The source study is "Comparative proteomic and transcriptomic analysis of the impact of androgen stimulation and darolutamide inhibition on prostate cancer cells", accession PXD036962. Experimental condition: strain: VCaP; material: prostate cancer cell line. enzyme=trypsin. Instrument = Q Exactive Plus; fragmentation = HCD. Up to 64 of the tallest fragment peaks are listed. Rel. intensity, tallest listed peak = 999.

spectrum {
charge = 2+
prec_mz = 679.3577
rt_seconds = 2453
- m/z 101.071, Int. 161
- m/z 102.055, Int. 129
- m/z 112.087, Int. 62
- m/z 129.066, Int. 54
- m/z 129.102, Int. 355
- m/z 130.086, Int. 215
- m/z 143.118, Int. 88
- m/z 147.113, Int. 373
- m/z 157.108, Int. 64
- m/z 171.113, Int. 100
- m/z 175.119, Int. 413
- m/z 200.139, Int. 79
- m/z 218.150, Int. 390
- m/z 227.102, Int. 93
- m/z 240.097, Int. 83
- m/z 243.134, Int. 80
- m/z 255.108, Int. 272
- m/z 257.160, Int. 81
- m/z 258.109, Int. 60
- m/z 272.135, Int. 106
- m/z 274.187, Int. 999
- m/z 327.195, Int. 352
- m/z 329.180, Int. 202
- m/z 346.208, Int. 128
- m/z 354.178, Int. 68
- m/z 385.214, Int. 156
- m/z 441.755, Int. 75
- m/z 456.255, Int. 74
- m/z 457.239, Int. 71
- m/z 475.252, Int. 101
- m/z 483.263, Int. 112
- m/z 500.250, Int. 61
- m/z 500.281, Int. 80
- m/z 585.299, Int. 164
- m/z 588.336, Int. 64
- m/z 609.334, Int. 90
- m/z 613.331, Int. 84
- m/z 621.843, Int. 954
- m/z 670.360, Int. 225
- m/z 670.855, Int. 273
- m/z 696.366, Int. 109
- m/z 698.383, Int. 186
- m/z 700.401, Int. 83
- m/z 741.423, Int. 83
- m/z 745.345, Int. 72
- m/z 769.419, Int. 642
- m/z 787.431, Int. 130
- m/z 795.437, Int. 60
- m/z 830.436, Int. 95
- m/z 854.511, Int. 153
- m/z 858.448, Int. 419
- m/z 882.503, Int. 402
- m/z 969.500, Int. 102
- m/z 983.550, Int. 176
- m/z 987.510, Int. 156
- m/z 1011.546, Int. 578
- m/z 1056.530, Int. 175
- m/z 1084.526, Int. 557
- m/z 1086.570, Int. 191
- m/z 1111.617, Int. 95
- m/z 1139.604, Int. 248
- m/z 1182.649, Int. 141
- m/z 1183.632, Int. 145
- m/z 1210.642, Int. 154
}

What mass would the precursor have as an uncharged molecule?
It comes to 1356.701 Da, via (m/z − 1.00728) × 2.

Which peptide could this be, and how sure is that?
DRVEASSLPEVR
Match confidence: very high
Alternatives: none found

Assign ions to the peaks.
102.055: immonium E
112.087: immonium R-NH3
157.108: y1-H2O+
175.119: y1+
227.102: internal-PE
255.108: b2-NH3+
257.160: y2-NH3+
272.135: b2+
274.187: y2+
354.178: b3-NH3+
500.250: b4+
500.281: y4+
613.331: y11-NH3++
621.843: y11++
700.401: y6+
745.345: b7+
769.419: y7-H2O+
787.431: y7+
969.500: y9-H2O+
987.510: y9+
1056.530: a10+
1084.526: b10+
1086.570: y10+
Likely co-fragmented peptide: RVAEELALEQAK, charge 2, m/z 678.88; its peaks: y1+ 147.113, y2+ 218.150, y3+ 346.208, b4+ 456.255, y4+ 475.252, b5+ 585.299, y5+ 588.336, b6+ 698.383, b8+ 882.503, b9+ 1011.546, b10+ 1139.604, b11+ 1210.642